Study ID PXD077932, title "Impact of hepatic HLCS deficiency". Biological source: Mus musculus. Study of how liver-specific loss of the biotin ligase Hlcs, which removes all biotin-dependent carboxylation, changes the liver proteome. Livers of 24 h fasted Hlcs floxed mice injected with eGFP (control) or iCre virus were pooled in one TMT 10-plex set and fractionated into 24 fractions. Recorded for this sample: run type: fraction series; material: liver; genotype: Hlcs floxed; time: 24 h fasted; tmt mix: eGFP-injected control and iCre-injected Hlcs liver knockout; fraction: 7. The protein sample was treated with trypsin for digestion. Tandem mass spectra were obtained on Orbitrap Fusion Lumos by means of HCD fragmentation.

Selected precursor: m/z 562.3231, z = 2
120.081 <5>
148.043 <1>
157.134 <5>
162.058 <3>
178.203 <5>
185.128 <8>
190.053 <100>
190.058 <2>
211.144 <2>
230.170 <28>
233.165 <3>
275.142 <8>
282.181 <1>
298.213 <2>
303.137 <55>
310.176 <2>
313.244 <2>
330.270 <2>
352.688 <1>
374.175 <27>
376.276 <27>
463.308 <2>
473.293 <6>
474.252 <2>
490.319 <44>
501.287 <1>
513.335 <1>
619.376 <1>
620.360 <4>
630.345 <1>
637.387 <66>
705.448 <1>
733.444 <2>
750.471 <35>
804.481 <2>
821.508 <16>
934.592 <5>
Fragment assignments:
120.081,imm(F)
157.134,IA-CO internal
162.058,a1
185.128,IA internal
190.053,b1
230.170,cleaved tag
275.142,a2
298.213,IAL internal
303.137,b2
310.176,b3-CH4SO
374.175,b3
376.276,y1
473.293,y2-NH3
490.319,y2
619.376,y3-H2O
620.360,y3-NH3
637.387,y3
733.444,y4-NH3
750.471,y4
804.481,y5-NH3
821.508,y5
934.592,y6
Leading candidate: [Acetyl]-M[Oxidation]IALFNK[TMT6plex] (almost certain, 99%)
Modified residues: acetylation on the N-terminus, oxidation on M1 and a TMT 6/10/11-plex tag on K7 | Precursor error: +0.6 ppm | Backbone bonds with an ion: 6 of 6 | Taxon: Mus musculus | Measured neutral mass: 1122.632 Da